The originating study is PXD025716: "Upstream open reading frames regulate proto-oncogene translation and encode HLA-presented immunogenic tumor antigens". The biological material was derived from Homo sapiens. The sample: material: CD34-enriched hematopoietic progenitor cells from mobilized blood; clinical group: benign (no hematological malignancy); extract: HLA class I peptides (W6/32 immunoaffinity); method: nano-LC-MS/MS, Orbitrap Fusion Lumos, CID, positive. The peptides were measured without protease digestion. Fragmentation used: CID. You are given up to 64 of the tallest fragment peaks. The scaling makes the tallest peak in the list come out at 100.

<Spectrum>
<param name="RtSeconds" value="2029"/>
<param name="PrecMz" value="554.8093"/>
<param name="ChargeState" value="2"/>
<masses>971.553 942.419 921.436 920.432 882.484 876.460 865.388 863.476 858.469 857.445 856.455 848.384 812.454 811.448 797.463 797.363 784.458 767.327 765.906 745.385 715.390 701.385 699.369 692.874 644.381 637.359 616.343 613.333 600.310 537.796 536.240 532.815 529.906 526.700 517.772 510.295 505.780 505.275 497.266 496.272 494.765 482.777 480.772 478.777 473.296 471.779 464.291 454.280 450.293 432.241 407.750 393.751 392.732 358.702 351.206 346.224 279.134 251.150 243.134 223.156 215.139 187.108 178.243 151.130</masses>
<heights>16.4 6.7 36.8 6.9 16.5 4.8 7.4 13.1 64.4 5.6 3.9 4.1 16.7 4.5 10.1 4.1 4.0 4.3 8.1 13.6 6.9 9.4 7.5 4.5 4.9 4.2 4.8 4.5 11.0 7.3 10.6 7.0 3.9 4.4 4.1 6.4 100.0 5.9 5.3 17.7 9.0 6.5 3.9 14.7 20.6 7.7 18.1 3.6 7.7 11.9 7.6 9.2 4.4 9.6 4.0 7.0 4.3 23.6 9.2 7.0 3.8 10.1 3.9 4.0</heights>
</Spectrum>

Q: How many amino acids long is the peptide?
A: Peptide length = 9 residues.

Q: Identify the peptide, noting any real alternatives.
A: HLLERVDQV (confidence 0.99)

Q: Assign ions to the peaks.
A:
mz,ion
223.16,a2
251.15,b2
346.22,b3-H2O
432.24,b7(2+)
496.27,b8(2+)
616.34,y5
745.39,y6
858.47,y7
863.48,b7
971.55,y8

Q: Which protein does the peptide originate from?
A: Ninein (NIN, Q8N4C6), residues 371 to 379.